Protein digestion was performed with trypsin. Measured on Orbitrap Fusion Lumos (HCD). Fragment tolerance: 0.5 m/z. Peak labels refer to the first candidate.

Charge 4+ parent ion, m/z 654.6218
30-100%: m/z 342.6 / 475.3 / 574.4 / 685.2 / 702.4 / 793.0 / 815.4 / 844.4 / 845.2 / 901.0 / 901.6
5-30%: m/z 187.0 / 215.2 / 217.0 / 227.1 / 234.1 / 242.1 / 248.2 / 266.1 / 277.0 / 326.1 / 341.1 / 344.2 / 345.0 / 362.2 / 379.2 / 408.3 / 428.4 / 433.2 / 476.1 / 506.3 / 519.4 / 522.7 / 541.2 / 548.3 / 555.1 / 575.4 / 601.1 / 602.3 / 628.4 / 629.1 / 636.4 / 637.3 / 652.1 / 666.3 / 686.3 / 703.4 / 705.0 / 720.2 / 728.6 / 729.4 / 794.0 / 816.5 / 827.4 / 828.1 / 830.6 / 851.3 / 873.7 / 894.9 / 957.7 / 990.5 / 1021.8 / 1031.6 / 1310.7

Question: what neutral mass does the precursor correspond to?
2614.458 Da, calculated as (m/z − 1.00728) × 4.

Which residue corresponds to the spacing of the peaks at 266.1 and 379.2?
It works out to 113.1, which fits leucine or isoleucine (L/I) (residue mass 113.1).

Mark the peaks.
y2 +SK at 234.1; y3 +Q at 362.2; y4 +L at 475.3; y5 +V at 574.4; y6 +Q at 702.4; y7 +I at 815.4; y7++ at 408.3; y9 +CI at 1031.6; b2 +HK at 266.1; b3 +I at 379.2; b10++ at 628.4; b11++ +I at 685.2; b12++ +S at 728.6; b13++ +E at 793.0; b14++ +C at 844.4; b15++ +I at 901.0; b16++ +I at 957.7; b17++ +Q at 1021.8; y3-H2O at 344.2; y4 isotope at 476.1; y7 isotope at 816.5

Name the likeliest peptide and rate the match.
{"HKIPVKYLEFISECIIQVLQSK": "99%"}

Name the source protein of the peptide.
Myoglobin (MB, P02144), residues 98 to 119.

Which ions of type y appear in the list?
y2, y3, y4, y5, y6, y7 and y9.

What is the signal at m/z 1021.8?
At m/z 1021.8: b17++, corresponding to the first 17 residues (HKIPVKYLEFISECIIQ), charge 2+.